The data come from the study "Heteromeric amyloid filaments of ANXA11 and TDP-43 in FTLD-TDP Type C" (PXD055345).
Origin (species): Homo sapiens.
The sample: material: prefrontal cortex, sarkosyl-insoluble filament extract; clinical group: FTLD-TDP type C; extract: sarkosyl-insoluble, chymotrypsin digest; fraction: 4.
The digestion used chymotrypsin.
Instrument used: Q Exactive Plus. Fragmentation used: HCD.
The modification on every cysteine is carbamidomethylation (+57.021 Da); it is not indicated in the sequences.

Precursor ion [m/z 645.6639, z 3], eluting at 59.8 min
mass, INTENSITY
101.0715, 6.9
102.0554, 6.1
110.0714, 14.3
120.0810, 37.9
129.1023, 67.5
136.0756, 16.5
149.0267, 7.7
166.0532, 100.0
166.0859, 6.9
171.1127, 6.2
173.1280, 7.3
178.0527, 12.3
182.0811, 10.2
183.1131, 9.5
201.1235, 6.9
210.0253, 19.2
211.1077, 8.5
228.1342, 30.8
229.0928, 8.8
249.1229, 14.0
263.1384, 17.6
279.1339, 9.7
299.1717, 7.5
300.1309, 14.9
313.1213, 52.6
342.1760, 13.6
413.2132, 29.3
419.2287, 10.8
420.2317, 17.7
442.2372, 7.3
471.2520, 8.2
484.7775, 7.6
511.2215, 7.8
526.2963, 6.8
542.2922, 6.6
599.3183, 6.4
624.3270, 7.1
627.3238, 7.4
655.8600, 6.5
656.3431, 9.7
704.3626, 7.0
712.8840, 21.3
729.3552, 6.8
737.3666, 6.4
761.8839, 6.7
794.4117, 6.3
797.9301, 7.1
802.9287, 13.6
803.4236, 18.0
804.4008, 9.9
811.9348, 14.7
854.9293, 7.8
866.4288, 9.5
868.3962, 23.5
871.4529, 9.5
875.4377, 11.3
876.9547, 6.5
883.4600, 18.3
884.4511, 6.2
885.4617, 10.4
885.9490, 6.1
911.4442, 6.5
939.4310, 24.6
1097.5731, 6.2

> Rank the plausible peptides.
INNAIKNDLASRNPTFM[Oxidation] (confidence 99%)

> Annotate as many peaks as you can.
m/z 102.06: y1-CH4SO+
m/z 120.08: F immonium
m/z 166.05: y1+
m/z 211.11: b2-NH3+
m/z 228.13: b2+
m/z 229.09: internal-NN
m/z 249.12: y2-CH4SO+
m/z 299.17: internal-NAI
m/z 300.13: internal-NNA
m/z 313.12: y2+
m/z 342.18: b3+
m/z 413.21: b4+
m/z 442.24: b8++
m/z 471.25: internal-IKND
m/z 511.22: y4+
m/z 526.30: b5+
m/z 624.33: precursor-CH4SO+++
m/z 655.86: b12++
m/z 704.36: b13-NH3++
m/z 712.88: b13++
m/z 761.88: y13++
m/z 802.93: b15-H2O++
m/z 803.42: b15-NH3++
m/z 804.40: y7-CH4SO+
m/z 811.93: b15++
m/z 866.43: b8-NH3+
m/z 868.40: y7+
m/z 875.44: y8-CH4SO+
m/z 876.95: b16-NH3++
m/z 883.46: b8+
m/z 885.46: b16++
m/z 911.44: y16++
m/z 939.43: y8+

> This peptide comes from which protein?
AP-2 complex subunit alpha-1 (AP2A1, O95782), residues 112 to 128; the same sequence is also encoded elsewhere (other genes: 1).

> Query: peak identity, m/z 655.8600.
m/z 655.8600 = b12++; the first 12 residues (INNAIKNDLASR), charge 2+.

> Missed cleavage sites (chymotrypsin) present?
2, located after L9 and F16.